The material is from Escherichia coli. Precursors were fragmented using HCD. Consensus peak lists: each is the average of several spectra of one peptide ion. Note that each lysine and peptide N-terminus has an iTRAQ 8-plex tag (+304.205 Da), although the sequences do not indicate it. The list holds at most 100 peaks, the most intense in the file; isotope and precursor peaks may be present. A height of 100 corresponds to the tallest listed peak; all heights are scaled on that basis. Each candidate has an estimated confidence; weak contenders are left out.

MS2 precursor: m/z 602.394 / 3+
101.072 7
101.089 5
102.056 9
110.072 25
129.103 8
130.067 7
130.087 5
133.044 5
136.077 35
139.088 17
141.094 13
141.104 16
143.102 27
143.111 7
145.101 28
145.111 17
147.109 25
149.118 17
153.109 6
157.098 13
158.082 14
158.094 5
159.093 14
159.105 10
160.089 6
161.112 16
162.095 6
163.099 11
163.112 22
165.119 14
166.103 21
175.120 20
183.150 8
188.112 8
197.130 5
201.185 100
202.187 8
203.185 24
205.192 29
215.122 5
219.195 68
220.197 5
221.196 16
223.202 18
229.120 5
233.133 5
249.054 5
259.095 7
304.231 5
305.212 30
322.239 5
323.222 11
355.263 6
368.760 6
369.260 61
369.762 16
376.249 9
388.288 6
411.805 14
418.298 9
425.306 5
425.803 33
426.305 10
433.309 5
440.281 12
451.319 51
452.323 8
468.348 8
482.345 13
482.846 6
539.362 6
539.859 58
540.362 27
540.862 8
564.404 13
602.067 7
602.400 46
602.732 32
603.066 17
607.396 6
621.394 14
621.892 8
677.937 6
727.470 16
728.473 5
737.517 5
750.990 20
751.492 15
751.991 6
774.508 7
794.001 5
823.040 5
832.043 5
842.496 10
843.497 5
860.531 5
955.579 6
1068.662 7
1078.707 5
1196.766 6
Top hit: KIIDYIK
Assignment confidence: 60%
Other possibilities: KLLDYLK - 40%
Peak assignments, taking the likeliest candidate: 451.319 [y(1)], 564.404 [y(2)], 727.470 [y(3)], 842.496 [y(4)], 955.579 [y(5)], 1068.662 [y(6)], 737.517 [b(1)], 369.260 [b(1)^2+], 425.803 [b(2)^2+], 482.345 [b(3)^2+], 1078.707 [b(4)], 539.859 [b(4)^2+], 621.394 [b(5)^2+], 677.937 [b(6)^2+], 433.309 [y(1)-H2O], 602.400 [parent^3+], 136.077 [immonium Y], 305.212 [whole tag], 369.762 [b(1)^2+ iso1], 426.305 [b(2)^2+ iso1], 452.323 [y(1) iso1], 482.846 [b(3)^2+ iso1], 540.362 [b(4)^2+ iso1], 540.862 [b(4)^2+ iso2], 602.732 [parent^3+ iso1], 603.066 [parent^3+ iso2], 621.892 [b(5)^2+ iso1], 728.473 [y(3) iso1], 843.497 [y(4) iso1]